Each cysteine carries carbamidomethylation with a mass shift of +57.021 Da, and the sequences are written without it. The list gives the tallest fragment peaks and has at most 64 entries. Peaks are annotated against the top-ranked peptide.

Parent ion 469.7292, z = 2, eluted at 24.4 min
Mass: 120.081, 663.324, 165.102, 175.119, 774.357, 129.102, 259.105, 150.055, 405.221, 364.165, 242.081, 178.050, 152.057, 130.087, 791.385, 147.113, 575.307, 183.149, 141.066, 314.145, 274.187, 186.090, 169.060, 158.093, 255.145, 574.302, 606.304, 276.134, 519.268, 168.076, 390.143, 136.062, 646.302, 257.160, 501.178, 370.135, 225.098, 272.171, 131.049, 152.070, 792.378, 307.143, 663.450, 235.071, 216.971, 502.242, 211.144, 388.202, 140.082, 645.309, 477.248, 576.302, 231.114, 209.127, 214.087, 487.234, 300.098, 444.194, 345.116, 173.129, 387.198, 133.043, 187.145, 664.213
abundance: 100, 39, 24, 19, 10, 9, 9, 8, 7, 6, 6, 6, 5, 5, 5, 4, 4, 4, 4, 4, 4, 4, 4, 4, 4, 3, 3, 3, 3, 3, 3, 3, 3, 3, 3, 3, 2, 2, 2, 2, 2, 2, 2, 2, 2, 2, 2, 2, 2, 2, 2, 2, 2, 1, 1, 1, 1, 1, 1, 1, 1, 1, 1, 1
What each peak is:
y1 175.119
y2 274.187
y4 519.268
y5 606.304
y6 663.324
y7 791.385
b2 276.134
y1-NH3 158.093
y2-NH3 257.160
y3-NH3 388.202
y4-NH3 502.242
y6-H2O 645.309
y6-NH3 646.302
y7-NH3 774.357
b2-NH3 259.105
internal MV 231.114
internal GSNM 390.143
imm F 120.081
Best candidate: FQGSNMVR
Match confidence: 0.99
Formula: C39H63N13O12S
Monoisotopic mass: 937.4440 Da
Bond coverage: 6 of 7
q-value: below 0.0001
Precursor neutral mass: 937.444 Da
Residues the ladder does not order: N5-M6

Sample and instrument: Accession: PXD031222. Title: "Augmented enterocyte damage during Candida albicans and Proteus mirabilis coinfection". Species in the dataset: Candida albicans and Proteus mirabilis HI4320. Sample details: strain: HI4320; medium: KBM cell culture medium; treatment: none (unconditioned medium); time: 5 h. Proteins were digested with trypsin. The data come from Q Exactive HF.